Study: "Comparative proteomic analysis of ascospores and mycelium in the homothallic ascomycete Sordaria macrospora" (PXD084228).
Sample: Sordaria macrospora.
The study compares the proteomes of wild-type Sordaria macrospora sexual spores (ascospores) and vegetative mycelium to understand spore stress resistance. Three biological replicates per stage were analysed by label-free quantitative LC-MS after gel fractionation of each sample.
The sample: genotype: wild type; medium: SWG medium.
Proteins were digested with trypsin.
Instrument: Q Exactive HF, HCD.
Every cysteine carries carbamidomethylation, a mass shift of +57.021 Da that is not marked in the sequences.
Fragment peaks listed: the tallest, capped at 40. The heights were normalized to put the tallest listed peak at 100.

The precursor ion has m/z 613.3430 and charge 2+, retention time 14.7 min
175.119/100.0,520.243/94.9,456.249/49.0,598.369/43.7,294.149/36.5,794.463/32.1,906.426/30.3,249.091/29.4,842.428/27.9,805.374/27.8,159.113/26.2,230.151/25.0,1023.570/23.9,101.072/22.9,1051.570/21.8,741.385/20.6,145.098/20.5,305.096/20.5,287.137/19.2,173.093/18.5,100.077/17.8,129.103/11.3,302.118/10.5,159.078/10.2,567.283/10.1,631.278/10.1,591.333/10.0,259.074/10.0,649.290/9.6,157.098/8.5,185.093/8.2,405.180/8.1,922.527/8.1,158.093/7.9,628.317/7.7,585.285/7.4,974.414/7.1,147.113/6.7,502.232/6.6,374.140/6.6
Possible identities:
1. TGQQGRPNIVR (prob. 90%)
PTMs: none
Formula: C50H88N20O16
Theoretical neutral mass: 1224.6687 Da
Explained intensity: 34%
Bonds covered: 4 of 10
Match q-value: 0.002
Protein match: tRNA-binding domain-containing protein (SMACR_01042, A0A8S8ZTN3)
Protein's organism: Sordaria macrospora
Residues the ladder does not order: T1-G2, Q4-R6, P7-V10
Identified fragments:
175.119/100.0 y1+,520.243/94.9 unassigned,456.249/49.0 unassigned,598.369/43.7 y5+,294.149/36.5 unassigned,794.463/32.1 y7-NH3+,906.426/30.3 unassigned,249.091/29.4 unassigned,842.428/27.9 unassigned,805.374/27.8 unassigned,159.113/26.2 unassigned,230.151/25.0 unassigned,1023.570/23.9 a10+,101.072/22.9 immonium Q,1051.570/21.8 b10+,741.385/20.6 unassigned,145.098/20.5 unassigned,305.096/20.5 unassigned,287.137/19.2 b3+,173.093/18.5 unassigned,100.077/17.8 unassigned,129.103/11.3 unassigned,302.118/10.5 unassigned,159.078/10.2 b2+,567.283/10.1 unassigned,631.278/10.1 unassigned,591.333/10.0 unassigned,259.074/10.0 unassigned,649.290/9.6 unassigned,157.098/8.5 unassigned,185.093/8.2 unassigned,405.180/8.1 unassigned,922.527/8.1 y8-NH3+,158.093/7.9 y1-NH3+,628.317/7.7 b6+,585.285/7.4 unassigned,974.414/7.1 unassigned,147.113/6.7 unassigned,502.232/6.6 unassigned,374.140/6.6 unassigned
Further peaks fit a co-eluting peptide: ATM[Oxidation]TGVEPEM[Oxidation]K, 2+, precursor 613.28. Ions: 147.113 y1+, 173.093 b2+, 294.149 y2+, 520.243 y4+, 649.290 y5+, 805.374 y7+, 906.426 y8+